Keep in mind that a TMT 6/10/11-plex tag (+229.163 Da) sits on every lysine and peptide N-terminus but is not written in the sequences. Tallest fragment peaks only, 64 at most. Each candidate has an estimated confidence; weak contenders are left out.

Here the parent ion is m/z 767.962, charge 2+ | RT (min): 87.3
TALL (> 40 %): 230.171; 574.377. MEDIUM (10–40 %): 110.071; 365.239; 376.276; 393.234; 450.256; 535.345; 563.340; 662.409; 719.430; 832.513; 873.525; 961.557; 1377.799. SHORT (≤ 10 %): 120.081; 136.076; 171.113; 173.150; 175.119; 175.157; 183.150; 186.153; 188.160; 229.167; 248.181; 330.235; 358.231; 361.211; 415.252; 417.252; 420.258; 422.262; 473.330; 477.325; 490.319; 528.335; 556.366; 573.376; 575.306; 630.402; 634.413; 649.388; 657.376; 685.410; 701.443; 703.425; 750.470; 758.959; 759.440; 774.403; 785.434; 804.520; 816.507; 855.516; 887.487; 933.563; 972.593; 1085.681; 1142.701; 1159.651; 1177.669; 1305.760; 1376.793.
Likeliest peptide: YGLVGLEPTK
Probability correct: 90%
Lower-ranked matches: none
Modifications: only the fixed ones | Matched intensity: 79% | Bond coverage: 9 of 9 | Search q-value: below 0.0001 | From protein: SPRY domain-containing protein 4 (SPRYD4, Q8WW59) | Residues: 54-63 | Species: Homo sapiens
Ions assigned: Y immonium (136.076) | int(GL) (171.113) | whole tag (230.171) | a1 (365.239) | y1 (376.276) | b1 (393.234) | a2 (422.262) | b2 (450.256) | y2 (477.325) | a3 (535.345) | y3-H2O (556.366) | b3 (563.340) | y3 (574.377) | a4 (634.413) | b4 (662.409) | y4-H2O (685.410) | y4 (703.425) | b5 (719.430) | prec-H2O^2+ (758.959) | a6 (804.520) | y5 (816.507) | b6 (832.513) | y6-H2O (855.516) | y6 (873.525) | a7 (933.563) | b7 (961.557) | y7 (972.593) | y8 (1085.681) | y9 (1142.701) | b9 (1159.651)

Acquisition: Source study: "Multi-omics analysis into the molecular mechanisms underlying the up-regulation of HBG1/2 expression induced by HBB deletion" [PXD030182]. The biological material was derived from Homo sapiens. FASP trypsin digestion, 6-plex TMT labelling, HPLC peptide fractionation, TiO2 phosphopeptide enrichment; nano-LC (EASY-nLC 1000) C18 gradient with formic acid/acetonitrile, Orbitrap Exploris 480, DDA top-15 HCD. Sample conditions: strain: HUDEP2; material: cells; mixed conditions: wild type and HBB knockout. Digestion: trypsin. Fragmented by HCD.